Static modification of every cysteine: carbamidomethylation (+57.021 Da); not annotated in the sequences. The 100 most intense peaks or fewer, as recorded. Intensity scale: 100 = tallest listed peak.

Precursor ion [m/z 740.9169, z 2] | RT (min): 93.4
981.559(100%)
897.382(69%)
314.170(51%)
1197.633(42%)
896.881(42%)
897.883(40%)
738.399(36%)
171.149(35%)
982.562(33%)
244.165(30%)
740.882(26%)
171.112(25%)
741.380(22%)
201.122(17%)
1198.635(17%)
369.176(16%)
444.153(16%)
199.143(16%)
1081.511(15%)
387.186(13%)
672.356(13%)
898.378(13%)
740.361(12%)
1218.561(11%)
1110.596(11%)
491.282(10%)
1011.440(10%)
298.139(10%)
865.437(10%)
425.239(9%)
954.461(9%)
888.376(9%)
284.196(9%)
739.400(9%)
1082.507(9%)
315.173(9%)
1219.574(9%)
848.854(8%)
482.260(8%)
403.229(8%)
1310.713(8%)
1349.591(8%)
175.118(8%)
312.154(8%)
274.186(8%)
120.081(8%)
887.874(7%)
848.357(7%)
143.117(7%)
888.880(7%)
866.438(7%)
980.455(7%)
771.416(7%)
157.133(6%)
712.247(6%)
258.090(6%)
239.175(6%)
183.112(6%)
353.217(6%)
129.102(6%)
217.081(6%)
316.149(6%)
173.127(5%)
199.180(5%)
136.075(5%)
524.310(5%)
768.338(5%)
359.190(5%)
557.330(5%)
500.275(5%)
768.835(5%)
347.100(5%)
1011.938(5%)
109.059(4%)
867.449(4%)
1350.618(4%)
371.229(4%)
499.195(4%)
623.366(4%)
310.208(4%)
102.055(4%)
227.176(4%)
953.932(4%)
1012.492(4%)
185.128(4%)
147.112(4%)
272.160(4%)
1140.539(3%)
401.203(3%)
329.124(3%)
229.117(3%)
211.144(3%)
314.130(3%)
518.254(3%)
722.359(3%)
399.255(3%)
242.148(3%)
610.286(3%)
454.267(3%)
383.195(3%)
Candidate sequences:
* VAISEPLVDVVDPK: firm
Chemical formula: C67H113N15O22
Error: +0.5 ppm
Intensity explained: 39%
Cleavages seen: 10 of 13
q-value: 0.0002
Neutral mass: 1479.819 Da
Residues the ladder does not order: V1-A2, P6-L7
Fragment matches:
- E immonium, 102.06
- y1-H2O+, 129.10
- a2+, 143.12
- y1+, 147.11
- b2+, 171.11
- y2+, 244.17
- internal AIS, 272.16
- b3+, 284.20
- internal VDP, 312.15
- internal VDV, 314.17
- internal VDV M+1, 315.17
- b4-H2O+, 353.22
- y3+, 359.19
- b4+, 371.23
- internal AISE, 401.20
- internal PLVD, 425.24
- b5-H2O+, 482.26
- y9++, 491.28
- b5+, 500.28
- internal PLVDV, 524.31
- y5+, 557.33
- y6+, 672.36
- y7+, 771.42
- y9+, 981.56
- y9+ M+1, 982.56
- y10+, 1110.60
- y11+, 1197.63
- y11+ M+1, 1198.64
- y12+, 1310.71

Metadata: Cleaved with trypsin. Mass spectrometer: Q Exactive HF. Fragmentation method: HCD.